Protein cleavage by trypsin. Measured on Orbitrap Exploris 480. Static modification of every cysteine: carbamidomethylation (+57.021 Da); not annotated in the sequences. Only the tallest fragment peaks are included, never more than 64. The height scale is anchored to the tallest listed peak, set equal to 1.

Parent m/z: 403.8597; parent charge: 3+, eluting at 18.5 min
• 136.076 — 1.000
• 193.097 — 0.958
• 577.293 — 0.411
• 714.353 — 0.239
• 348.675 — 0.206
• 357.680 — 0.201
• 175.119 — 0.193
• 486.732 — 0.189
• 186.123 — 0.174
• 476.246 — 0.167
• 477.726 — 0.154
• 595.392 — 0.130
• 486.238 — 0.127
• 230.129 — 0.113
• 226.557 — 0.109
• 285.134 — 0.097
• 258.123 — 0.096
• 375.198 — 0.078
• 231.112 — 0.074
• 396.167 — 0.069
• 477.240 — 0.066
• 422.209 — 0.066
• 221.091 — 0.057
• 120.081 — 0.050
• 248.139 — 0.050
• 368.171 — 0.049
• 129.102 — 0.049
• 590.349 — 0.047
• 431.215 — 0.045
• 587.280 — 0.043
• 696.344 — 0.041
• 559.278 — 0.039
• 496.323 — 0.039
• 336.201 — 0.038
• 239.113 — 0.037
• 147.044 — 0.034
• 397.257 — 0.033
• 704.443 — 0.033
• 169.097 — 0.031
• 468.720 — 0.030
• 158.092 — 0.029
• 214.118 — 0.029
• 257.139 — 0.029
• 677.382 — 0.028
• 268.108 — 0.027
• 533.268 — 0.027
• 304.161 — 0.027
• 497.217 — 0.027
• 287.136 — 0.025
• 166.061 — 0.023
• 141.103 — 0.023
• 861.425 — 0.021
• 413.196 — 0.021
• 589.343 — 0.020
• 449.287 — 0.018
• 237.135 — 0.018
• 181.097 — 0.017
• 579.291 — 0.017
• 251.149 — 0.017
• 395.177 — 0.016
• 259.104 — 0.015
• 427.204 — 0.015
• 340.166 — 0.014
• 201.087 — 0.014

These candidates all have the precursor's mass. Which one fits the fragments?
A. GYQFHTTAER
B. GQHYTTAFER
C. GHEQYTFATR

A: GYQFHTTAER.

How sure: high
Marked peaks: 120.08 (F immonium), 136.08 (Y immonium), 158.09 (y1-NH3+), 175.12 (y1+), 193.10 (a2+), 201.09 (int. AE), 221.09 (b2+), 239.11 (int. HT), 257.14 (int. FH-CO), 285.13 (int. FH), 287.14 (y2-NH3+), 304.16 (y2+), 348.68 (y6-H2O++), 357.68 (y6++), 375.20 (y3+), 413.20 (int. QFH), 422.21 (y7-H2O++), 431.22 (y7++), 476.25 (y4+), 486.24 (y8-H2O++), 486.73 (y8-NH3++), 559.28 (y5-H2O+), 577.29 (y5+), 696.34 (y6-H2O+), 714.35 (y6+), 861.43 (y7+)